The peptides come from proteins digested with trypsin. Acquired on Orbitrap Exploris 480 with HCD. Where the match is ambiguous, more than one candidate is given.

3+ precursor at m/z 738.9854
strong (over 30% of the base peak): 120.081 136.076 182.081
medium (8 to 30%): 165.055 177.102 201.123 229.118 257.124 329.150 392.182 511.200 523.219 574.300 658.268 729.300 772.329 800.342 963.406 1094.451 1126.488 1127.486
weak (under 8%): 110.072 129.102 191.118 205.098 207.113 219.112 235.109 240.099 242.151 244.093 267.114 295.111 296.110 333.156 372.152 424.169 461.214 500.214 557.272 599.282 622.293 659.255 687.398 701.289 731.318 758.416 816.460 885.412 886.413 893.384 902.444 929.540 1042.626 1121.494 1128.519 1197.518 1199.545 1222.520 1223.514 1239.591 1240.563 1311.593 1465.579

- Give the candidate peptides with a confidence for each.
  DLYMVQDQQMYAAFSQC(mmts)K - 99%

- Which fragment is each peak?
  * 120.081 = immonium F
* 129.102 = y1-18
* 136.076 = immonium Y
* 191.118 = internal AF-28
* 201.123 = a2
* 207.113 = internal YA-28
* 219.112 = internal AF
* 229.118 = b2
* 235.109 = internal YA
* 244.093 = internal QD
* 257.124 = internal QQ
* 267.114 = internal YM-28
* 295.111 = internal YM
* 296.110 = y2
* 372.152 = internal QDQ
* 392.182 = b3
* 424.169 = y3
* 511.200 = y4
* 523.219 = b4
* 622.293 = b5
* 658.268 = y5
* 729.300 = y6
* 800.342 = y7
* 963.406 = y8
* 1094.451 = y9
* 1121.494 = b9
* 1222.520 = y10
* 1223.514 = y10+i
* 1465.579 = y12

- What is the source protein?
  Dihydropyrimidinase (Dpys, Q63150), residues 166 to 183.